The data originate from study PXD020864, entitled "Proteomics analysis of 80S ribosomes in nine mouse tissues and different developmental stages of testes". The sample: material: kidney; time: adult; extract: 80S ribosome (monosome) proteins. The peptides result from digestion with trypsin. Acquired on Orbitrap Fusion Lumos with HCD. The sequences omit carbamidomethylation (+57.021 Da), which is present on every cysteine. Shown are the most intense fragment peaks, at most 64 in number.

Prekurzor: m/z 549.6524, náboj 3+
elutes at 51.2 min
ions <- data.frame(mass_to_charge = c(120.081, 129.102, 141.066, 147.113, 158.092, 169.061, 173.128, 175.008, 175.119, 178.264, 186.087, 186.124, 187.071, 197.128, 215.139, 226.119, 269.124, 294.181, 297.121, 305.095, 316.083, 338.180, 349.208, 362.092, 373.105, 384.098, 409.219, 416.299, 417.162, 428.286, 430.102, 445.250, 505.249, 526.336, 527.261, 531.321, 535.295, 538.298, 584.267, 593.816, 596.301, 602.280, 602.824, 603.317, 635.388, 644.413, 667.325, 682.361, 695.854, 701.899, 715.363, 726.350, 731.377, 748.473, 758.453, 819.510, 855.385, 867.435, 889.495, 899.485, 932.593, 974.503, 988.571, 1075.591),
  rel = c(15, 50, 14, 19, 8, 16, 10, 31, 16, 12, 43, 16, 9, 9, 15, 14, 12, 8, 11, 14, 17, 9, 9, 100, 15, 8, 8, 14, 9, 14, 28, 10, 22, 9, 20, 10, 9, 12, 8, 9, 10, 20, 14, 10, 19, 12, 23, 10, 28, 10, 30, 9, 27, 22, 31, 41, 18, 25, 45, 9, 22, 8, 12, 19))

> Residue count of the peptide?
The peptide is 15 residues long.

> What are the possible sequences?
GKSEAEILAINKVFK 99%

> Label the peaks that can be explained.
129.102: y1-H2O; 819.510: y7; 715.363: b7; 748.473: y6; 932.593: y8; 602.280: b6; 147.113: y1; 635.388: y5; 186.124: b2; 120.081: imm(F); 197.128: y3++; 899.485: b9; 417.162: internal SEAE; 294.181: y2; 584.267: b6-H2O
Further peaks fit a co-eluting peptide: ANAGEESVMNLDKLR (3+), giving 175.119: y1; 186.087: b2; 416.299: y3; 531.321: y4; 644.413: y5; 758.453: y6; 889.495: y7; 1075.591: y9